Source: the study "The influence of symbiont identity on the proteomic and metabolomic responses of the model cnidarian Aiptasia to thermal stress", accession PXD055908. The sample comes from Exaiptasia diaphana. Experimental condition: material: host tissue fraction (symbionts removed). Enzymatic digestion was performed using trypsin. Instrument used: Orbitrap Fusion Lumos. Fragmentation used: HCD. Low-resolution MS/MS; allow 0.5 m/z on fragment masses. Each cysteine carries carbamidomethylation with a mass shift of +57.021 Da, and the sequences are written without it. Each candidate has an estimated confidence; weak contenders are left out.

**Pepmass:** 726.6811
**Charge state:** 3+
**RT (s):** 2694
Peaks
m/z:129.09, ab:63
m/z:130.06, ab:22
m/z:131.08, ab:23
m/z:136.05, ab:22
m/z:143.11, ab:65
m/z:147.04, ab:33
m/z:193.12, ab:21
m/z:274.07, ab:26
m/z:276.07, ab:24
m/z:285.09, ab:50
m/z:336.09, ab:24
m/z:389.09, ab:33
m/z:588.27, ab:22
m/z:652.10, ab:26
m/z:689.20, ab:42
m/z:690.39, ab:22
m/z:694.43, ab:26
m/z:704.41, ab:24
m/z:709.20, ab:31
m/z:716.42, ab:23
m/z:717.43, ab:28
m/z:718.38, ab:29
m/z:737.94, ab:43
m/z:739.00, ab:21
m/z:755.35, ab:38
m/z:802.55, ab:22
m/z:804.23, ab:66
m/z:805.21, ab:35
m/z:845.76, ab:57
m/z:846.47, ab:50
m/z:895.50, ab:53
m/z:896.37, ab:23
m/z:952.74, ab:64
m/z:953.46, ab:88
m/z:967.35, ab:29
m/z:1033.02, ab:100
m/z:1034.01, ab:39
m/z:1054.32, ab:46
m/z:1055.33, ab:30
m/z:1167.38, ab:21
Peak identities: 147.04: y1; 588.27: y6; 716.42: y7; 652.10: y12^2; 709.20: y13^2; 737.94: y14^2; 802.55: y15^2; 845.76: y16^2; 895.50: y17^2; 952.74: y18^2; 1033.02: y19^2; 689.20: y19^3; 274.07: b2; 389.09: b3; 704.41: b6; 129.09: y1-H2O
Candidate: ICDVSEGDKEDVDKAVEAAK (confident)
Monoisotopic mass: 2177.0158 Da
Share of listed intensity explained: 44%
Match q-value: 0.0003
Observed mass: 2177.021 Da